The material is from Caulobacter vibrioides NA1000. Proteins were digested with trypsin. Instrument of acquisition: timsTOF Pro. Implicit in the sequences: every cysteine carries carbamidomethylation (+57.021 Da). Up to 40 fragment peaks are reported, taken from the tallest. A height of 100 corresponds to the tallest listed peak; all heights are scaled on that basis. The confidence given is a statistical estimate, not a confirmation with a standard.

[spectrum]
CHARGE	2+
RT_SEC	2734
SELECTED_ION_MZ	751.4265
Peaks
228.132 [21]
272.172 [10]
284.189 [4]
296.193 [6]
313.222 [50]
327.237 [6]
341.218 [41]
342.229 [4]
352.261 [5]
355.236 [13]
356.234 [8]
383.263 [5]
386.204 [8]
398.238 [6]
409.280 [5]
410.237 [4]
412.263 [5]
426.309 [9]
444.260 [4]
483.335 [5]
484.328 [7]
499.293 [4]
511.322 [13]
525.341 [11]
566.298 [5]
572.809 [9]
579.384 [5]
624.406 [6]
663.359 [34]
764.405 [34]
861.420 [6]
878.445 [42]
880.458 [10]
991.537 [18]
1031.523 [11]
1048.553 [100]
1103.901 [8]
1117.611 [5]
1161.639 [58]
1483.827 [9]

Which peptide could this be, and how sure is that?
1. VAGIIGLNTPFFPR [confident]

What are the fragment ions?
228.132  b3
272.172  y2
313.222  a4
341.218  b4
355.236  internal AGII
386.204  internal GLNT
398.238  internal IGLN
511.322  b6
572.809  y10-NH3²⁺
624.406  b7
663.359  y5
764.405  y6
861.420  y7-NH3
878.445  y7
991.537  y8
1031.523  y9-NH3
1048.553  y9
1161.639  y10

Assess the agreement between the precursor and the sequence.
The deviation from the calculated m/z of 751.4299 is -4.5 ppm.

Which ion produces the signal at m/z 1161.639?
Ion: y10. m/z: 1161.639. Corresponds to the last 10 residues (IGLNTPFFPR), charge 1+.

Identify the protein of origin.
Epoxide hydrolase (CCNA_01287, A0A0H3C661), residues 128 to 141.